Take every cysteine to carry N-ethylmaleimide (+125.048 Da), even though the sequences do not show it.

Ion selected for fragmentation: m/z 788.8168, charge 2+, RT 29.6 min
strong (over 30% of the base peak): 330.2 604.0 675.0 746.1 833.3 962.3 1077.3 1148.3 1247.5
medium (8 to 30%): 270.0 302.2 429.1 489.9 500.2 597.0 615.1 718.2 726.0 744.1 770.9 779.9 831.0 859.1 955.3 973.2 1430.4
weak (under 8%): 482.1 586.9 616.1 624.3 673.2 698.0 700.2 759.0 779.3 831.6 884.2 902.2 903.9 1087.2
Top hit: TCVADESAANCDK - secure
Mods: only the fixed ones
Mass error: +0.6 ppm
Share of listed intensity explained: 86%
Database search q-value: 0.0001
Protein: Albumin (Alb, P07724)
Neutral mass: 1575.619 Da
Residues the ladder does not order: T1-C2, C11-D12
Marked peaks:
489.9  y3
604.0  y4
675.0  y5
746.1  y6
833.3  y7
962.3  y8
1077.3  y9
1148.3  y10
1247.5  y11
624.3  y11^2
330.2  b2
429.1  b3
500.2  b4
615.1  b5
744.1  b6
831.0  b7
902.2  b8
973.2  b9
1087.2  b10
1430.4  b12
482.1  b4-18
597.0  b5-18
726.0  b6-18
884.2  b8-18
955.3  b9-18
302.2  a2
779.9  precursor-18^2
616.1  b5 M+1

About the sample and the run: Proteins were cut into peptides with trypsin. The peptide ions were fragmented by CID; the mass spectrometer was Orbitrap Fusion Lumos. The fragment scans are low resolution (about ±0.5 m/z).